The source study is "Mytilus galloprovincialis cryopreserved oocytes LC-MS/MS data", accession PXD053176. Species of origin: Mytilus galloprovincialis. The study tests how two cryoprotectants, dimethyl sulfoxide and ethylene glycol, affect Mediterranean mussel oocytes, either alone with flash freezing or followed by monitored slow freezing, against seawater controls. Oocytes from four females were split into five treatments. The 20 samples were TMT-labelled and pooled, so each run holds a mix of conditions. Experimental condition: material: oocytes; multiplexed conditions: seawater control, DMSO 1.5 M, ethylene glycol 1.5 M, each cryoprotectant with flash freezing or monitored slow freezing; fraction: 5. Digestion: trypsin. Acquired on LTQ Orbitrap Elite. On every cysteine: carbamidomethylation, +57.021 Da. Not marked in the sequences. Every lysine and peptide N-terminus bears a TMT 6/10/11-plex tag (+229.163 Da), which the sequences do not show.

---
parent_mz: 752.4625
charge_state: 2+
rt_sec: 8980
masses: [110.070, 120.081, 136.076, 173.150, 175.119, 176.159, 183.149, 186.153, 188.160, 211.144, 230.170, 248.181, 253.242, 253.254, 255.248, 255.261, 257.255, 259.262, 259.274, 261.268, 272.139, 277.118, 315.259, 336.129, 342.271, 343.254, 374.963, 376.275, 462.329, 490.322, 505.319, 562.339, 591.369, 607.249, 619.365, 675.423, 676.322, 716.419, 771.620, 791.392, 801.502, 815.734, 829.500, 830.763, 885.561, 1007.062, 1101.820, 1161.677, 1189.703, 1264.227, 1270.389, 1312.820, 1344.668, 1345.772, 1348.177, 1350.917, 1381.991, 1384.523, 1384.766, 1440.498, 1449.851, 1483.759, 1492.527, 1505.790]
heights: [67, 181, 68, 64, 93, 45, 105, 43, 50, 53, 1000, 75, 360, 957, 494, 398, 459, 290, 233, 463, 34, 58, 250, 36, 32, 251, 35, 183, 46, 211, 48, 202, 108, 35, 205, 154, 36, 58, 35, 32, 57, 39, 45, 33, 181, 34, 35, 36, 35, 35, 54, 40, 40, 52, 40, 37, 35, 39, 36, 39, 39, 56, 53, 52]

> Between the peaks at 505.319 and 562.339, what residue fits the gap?
Observed difference: 57.020. Matching residue: glycine (G). Residue mass: 57.021.

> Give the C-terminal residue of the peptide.
Lysine (K)

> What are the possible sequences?
IFEPILGEK
Assignment confidence: 99%

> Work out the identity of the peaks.
230.170 → tag ion
343.254 → b1
315.259 → a1
490.322 → b2
619.365 → b3
562.339 → y3
376.275 → y1
885.561 → y6
120.081 → imm(F)
675.423 → y4
591.369 → a3
716.419 → b4
801.502 → a5
505.319 → y2
462.329 → a2
829.500 → b5
1161.677 → y8

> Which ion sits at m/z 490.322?
It is b2 at m/z 490.322: the first 2 residues (IF), charge 1+.

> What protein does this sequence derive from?
DNA polymerase (MGAL_10B060659, A0A8B6BZI3), residues 581 to 589.